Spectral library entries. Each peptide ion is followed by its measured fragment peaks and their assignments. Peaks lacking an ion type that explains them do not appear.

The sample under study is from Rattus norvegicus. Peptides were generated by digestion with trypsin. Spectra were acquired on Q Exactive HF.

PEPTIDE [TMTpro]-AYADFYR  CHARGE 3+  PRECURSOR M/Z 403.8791
112.087, 3% = imm(R-NH3) / 120.081, 35% = imm(F) / 136.076, 25% = imm(Y) / 158.092, 10% = y_1-NH3 / 159.077, 9% = int AD-CO / 175.119, 41% = y_1 / 187.071, 8% = int AD / 235.108, 9% = int YA
263.103, 4% = int DF / 283.144, 11% = int FY-CO / 305.215, 10% = whole tag / 311.139, 3% = int FY / 321.156, 22% = y_2-NH3 / 334.140, 7% = int ADF / 338.182, 24% = y_2 / 468.224, 7% = y_3-NH3
485.251, 100% = y_3 / 511.320, 16% = a_2 / 539.315, 67% = b_2 / 582.267, 5% = y_4-H2O / 582.357, 2% = a_3 / 583.250, 5% = y_4-NH3 / 600.278, 66% = y_4 / 653.304, 3% = y_5-H2O
671.315, 73% = y_5
Probability correct: 99%

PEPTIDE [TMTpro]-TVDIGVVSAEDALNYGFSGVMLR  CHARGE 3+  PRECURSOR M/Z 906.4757
120.081, 15% = imm(F) / 136.076, 10% = imm(Y) / 157.098, 4% = int GV / 159.076, 8% = int SA / 175.119, 12% = y_1 / 229.119, 4% = int DI / 245.077, 6% = int ED / 271.176, 4% = y_2-NH3
305.215, 7% = whole tag / 316.114, 5% = int AED / 403.146, 5% = int SAED / 419.244, 11% = y_3 / 505.329, 5% = b_2 / 575.332, 5% = y_5 / 620.357, 31% = b_3 / 662.368, 10% = y_6
733.443, 25% = b_4 / 790.463, 90% = b_5 / 861.539, 7% = a_6 / 866.456, 53% = y_8 / 889.532, 100% = b_6 / 988.603, 31% = b_7 / 1029.519, 20% = y_9 / 1057.622, 9% = b_8-H2O
1075.624, 4% = b_8 / 1126.544, 6% = y_10-NH3 / 1128.652, 9% = b_9-H2O / 1143.562, 49% = y_10 / 1256.647, 24% = y_11 / 1327.682, 14% = y_12
Probability correct: 99%

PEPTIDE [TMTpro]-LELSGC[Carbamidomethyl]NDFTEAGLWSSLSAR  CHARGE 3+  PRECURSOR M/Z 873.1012
120.081, 100% = imm(F) / 158.093, 10% = y_1-NH3 / 159.092, 29% = imm(W) / 175.119, 49% = y_1 / 246.156, 36% = y_2 / 258.108, 11% = int EAG / 305.215, 36% = whole tag / 333.189, 13% = y_3
390.304, 18% = a_1 / 418.299, 95% = b_1 / 533.304, 15% = y_5 / 547.342, 51% = b_2 / 620.337, 43% = y_6 / 660.427, 74% = b_3 / 729.446, 14% = b_4-H2O / 747.458, 21% = b_4
786.469, 9% = b_5-H2O / 804.480, 11% = b_5 / 806.417, 28% = y_7 / 976.521, 18% = y_9
Probability correct: 99%

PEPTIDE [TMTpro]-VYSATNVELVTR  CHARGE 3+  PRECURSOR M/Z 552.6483
112.087, 7% = imm(R-NH3) / 136.076, 93% = imm(Y) / 158.092, 13% = y_1-NH3 / 175.119, 46% = y_1 / 259.140, 12% = y_2-NH3 / 305.215, 34% = whole tag / 375.235, 15% = y_3 / 376.288, 18% = a_1
404.283, 53% = b_1 / 488.319, 46% = y_4 / 539.351, 12% = a_2 / 567.346, 71% = b_2 / 599.352, 9% = y_5-H2O / 617.362, 100% = y_5 / 636.368, 26% = b_3-H2O / 697.420, 10% = a_4
716.430, 55% = y_6 / 725.415, 17% = b_4 / 813.446, 11% = y_7-NH3 / 830.472, 61% = y_7 / 914.494, 9% = y_8-NH3 / 931.521, 71% = y_8 / 1002.559, 11% = y_9 / 1089.591, 22% = y_10
Probability correct: 99%